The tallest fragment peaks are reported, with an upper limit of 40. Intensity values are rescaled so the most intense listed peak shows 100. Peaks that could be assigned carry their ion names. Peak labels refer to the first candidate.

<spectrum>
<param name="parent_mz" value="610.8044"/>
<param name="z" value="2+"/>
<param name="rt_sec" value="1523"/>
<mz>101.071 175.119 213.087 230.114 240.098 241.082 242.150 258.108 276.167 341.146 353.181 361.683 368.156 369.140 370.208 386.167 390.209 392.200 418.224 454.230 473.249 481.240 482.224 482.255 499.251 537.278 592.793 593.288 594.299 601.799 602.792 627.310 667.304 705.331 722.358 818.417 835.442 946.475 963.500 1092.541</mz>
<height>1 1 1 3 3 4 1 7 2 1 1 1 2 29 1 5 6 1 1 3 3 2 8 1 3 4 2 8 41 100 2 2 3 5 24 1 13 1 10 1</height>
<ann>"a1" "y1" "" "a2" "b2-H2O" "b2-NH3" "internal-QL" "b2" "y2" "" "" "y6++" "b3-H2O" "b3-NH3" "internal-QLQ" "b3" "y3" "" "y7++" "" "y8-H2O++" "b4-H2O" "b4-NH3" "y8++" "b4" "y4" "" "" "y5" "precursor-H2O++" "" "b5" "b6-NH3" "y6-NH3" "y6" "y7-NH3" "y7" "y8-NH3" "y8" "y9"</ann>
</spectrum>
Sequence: QEQLQGFNTR
Estimated confidence: 99%
Modifications: none
Formula: C51H81N17O18
Theoretical neutral mass: 1219.5945 Da
Precursor error: -0.2 ppm
Explained intensity: 93%
Bonds covered: 9 of 9
Neutral mass: 1219.594 Da
Stretches of unproven order: none

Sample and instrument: Sample details: run type: standard. The experiment used HCD for fragmentation. Origin: chemical peptide synthesis.